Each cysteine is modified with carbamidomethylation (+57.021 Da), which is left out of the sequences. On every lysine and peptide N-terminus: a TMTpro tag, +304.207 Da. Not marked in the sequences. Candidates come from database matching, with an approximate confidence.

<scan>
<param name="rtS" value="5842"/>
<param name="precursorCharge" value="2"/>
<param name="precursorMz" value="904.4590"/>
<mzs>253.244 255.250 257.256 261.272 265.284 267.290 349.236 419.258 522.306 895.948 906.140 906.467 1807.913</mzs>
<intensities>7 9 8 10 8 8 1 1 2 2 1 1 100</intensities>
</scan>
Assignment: NPAQEEPTDFLSR
Confidence in the match: 0.60
Other contenders: none found
Interpreted peaks: 522.306 is y4+, 419.258 is b1+, 895.948 is precursor-NH3++, 1807.913 is precursor+

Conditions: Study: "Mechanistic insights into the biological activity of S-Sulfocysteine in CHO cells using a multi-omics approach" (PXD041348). Taxonomy: Cricetulus griseus. Recorded for this sample: run type: fraction series; strain: CHO-K1 GS; material: cells; extract: tryptic peptides, high pH reversed-phase fraction; fraction: fraction 1. Enzyme: trypsin. What were the spectra measured on? timsTOF Pro.